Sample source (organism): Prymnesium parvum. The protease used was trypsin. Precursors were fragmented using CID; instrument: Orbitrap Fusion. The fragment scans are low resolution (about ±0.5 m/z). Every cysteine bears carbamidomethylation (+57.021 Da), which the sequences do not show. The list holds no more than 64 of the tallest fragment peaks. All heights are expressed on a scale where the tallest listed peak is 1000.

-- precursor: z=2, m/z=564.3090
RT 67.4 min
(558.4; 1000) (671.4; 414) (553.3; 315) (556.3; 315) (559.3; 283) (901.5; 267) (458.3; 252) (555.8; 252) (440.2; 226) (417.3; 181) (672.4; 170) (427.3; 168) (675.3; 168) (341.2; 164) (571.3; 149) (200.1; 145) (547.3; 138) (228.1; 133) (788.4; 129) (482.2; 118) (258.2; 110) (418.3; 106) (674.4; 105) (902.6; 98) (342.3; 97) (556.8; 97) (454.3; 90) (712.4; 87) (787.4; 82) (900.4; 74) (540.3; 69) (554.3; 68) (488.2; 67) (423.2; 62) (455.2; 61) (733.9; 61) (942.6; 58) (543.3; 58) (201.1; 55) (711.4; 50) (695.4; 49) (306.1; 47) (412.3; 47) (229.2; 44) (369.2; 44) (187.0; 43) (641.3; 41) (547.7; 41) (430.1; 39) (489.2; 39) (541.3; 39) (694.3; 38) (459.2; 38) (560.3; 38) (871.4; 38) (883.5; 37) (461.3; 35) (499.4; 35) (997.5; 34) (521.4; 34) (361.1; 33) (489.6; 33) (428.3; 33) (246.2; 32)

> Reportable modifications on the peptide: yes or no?
The answer is no.

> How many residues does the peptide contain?
Residues: 11.

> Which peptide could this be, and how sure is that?
NILLDAAGNAR [99%]

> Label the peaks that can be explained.
246.2: y2
417.3: y4
488.2: y5
559.3: y6
674.4: y7
787.4: y8
900.4: y9
228.1: b2
341.2: b3
454.3: b4
711.4: b7
883.5: y9-NH3
200.1: a2
560.3: y6 M+1

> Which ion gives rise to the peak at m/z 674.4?
The ion y7 accounts for m/z 674.4: the last 7 residues (DAAGNAR), charge 1+.

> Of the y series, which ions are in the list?
y2, y4, y5, y6, y7, y8 and y9.

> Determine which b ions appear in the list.
b2, b3, b4 and b7.

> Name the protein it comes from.
Protein kinase domain-containing protein (AB1Y20_020725, A0AB34JY93), residues 331 to 341.